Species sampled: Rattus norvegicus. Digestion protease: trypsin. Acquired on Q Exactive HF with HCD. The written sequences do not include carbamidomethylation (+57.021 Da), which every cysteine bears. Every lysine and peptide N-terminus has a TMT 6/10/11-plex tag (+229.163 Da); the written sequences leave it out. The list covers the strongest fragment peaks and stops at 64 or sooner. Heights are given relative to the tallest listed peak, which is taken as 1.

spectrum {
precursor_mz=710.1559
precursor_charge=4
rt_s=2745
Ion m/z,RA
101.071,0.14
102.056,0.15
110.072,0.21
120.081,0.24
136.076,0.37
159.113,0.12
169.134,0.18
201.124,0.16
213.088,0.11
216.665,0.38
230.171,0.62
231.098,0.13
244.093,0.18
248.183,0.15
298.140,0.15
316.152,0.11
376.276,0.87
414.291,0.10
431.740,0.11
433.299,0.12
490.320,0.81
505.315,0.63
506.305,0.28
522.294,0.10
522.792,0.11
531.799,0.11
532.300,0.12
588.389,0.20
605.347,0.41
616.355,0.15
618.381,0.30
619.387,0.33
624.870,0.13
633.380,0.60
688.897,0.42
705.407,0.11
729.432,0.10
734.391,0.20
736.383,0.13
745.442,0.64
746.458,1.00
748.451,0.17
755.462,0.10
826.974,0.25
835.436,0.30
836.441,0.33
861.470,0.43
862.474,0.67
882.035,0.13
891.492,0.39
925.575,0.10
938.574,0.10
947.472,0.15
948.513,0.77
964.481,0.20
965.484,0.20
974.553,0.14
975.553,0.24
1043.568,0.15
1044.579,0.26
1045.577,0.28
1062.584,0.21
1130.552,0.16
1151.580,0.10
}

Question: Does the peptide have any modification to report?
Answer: None to report.

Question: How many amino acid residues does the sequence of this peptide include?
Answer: A total of 20 residues.

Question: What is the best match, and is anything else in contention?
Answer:
- VLQSNIQHVQLYENPVLQEK | near certain, 99%

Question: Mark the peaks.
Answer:
imm Q 101.071
imm E 102.056
imm H 110.072
imm Y 136.076
whole tag 230.171
y1 376.276
y2 505.315
y3-17 616.355
b9^2 624.870
y3 633.380
b10^2 688.897
y4-17 729.432
b11^2 745.442
y4 746.458
b12^2 826.974
b13^2 891.492
b14^2 948.513